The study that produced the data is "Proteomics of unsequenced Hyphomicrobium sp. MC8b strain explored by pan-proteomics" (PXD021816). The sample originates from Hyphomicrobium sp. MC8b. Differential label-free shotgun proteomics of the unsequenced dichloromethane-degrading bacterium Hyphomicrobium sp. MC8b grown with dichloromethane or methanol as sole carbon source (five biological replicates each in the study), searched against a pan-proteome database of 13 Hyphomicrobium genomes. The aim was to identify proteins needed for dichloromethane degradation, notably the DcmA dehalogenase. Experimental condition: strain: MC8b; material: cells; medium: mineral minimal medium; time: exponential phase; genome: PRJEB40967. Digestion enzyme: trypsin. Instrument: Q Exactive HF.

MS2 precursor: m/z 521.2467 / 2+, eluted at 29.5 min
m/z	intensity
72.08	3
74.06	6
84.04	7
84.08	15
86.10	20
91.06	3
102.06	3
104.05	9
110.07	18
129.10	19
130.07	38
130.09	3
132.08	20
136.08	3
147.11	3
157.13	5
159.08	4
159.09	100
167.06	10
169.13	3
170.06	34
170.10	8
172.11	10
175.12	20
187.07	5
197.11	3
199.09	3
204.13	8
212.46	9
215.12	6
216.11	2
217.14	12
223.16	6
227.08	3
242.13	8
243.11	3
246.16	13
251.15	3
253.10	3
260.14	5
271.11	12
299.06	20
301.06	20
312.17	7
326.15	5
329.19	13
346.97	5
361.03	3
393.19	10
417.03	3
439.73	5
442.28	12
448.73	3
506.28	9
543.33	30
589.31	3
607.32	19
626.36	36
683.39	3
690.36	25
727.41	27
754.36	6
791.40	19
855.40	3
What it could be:
1) WTM(ox)TIM(ox)AR [confident, 99%]
Chemical formula: C44H72N12O13S2
Explained intensity: 43%
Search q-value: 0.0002
Precursor neutral mass: 1040.479 Da
Residues whose order the peaks leave open: none
Fragment assignments: 159.09 [immonium W]; 543.33 [y5-CH4SO+]; 690.36 [y6-CH4SO+]; 86.10 [immonium L/I]; 175.12 [y1+]; 791.40 [y7-CH4SO+]; 607.32 [y5+]; 246.16 [y2+]; 329.19 [y3-CH4SO+]; 442.28 [y4-CH4SO+]; 393.19 [y3+]; 104.05 [immonium M]; 506.28 [y4+]; 74.06 [immonium T]; 754.36 [y6+]; 260.14 [a2+]; 855.40 [y7+]; 589.31 [y5-H2O+]